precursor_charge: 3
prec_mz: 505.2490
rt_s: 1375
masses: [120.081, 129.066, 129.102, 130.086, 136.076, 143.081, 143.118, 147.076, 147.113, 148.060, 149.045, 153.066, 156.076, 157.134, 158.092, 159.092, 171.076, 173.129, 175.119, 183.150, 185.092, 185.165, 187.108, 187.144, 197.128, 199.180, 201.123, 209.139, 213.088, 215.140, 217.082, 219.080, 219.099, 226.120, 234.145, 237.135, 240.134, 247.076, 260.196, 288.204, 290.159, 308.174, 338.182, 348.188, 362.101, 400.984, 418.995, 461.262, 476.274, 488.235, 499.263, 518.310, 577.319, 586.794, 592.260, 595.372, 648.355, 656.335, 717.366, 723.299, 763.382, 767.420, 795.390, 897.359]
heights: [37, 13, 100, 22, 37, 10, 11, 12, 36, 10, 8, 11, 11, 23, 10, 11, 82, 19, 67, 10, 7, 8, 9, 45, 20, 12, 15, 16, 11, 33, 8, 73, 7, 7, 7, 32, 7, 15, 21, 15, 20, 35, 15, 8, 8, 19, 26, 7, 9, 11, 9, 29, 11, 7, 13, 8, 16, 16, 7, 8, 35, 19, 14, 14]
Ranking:
1. HVAPLVSSMDENSK, probability 99%
Elemental formula: C63H104N18O23S
Monoisotopic mass: 1512.7242 Da
Bonds covered: 9 of 13
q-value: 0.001
Protein's organism: Mus musculus
Peptide ends: one end was not made by the enzyme
Peak identities:
129.102: y1-H2O
130.086: y1-NH3
147.113: y1
209.139: a2
234.145: y2
237.135: b2
290.159: b3-H2O
308.174: b3
348.188: y3
518.310: b5
592.260: y5
723.299: y6
897.359: y8

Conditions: The biological material was derived from Mus musculus. Experimental condition: material: kidney mitochondrial membranes; genotype: wild type; health: healthy; time: age 4-5 weeks. The protease used was trypsin. Note that the data were acquired on Q Exactive HF with HCD fragmentation.